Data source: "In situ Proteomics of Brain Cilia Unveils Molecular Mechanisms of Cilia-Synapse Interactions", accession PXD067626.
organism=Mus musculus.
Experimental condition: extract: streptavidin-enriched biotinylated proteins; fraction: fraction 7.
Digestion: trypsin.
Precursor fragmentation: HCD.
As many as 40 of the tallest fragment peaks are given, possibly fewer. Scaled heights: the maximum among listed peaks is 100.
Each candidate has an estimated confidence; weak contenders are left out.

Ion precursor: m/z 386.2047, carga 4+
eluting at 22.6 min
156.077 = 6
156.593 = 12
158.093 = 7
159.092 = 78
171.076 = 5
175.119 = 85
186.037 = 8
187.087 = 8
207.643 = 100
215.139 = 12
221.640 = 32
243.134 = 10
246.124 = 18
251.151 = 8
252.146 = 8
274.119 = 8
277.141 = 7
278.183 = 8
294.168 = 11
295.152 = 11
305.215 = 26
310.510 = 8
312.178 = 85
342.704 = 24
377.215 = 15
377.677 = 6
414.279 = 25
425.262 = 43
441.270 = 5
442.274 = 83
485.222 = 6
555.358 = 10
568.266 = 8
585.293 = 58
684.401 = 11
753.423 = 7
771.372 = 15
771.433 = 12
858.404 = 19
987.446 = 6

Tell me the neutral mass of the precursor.
First m/z − 1.00728, then × 4: 1540.790 Da.

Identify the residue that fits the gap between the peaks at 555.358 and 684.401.
Observed difference: 129.043. Matching residue: glutamate (E). Residue mass: 129.043.

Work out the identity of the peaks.
175.119 = y1+ +R, 312.178 = y2+ +H, 156.593 = y2++, 425.262 = y3+ +I, 585.293 = y4+ +C(+57.02), 771.372 = y5+ +W, 858.404 = y6+ +S, 987.446 = y7+ +E, 442.274 = b1+ +(+304.21)-H, 221.640 = b1++, 555.358 = b2+ +L, 278.183 = b2++, 684.401 = b3+ +E, 342.704 = b3++, 771.433 = b4+ +S, 158.093 = y1-NH3+, 294.168 = y2-H2O+, 295.152 = y2-NH3+, 568.266 = y4-NH3+, 377.677 = y5-NH3++, 485.222 = y7-H2O++, 753.423 = b4-H2O+, 377.215 = b4-H2O++, 414.279 = a1+, 215.139 = internal LE-CO, 243.134 = internal LE, 246.124 = internal SW-CO, 251.151 = internal IH, 274.119 = internal SW, 159.092 = imm. W, 305.215 = cleaved tag

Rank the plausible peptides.
(+304.21)-HLESWC(+57.02)IHR
Conf.: 0.99
Other candidates: none

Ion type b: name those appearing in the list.
b1, b2, b3 and b4.

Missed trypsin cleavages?
Zero missed sites.

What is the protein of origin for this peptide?
NADH dehydrogenase [ubiquinone] 1 beta subcomplex subunit 9 (Ndufb9, Q9CQJ8), residues 26 to 34.

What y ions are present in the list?
y1, y2, y3, y4, y5, y6 and y7.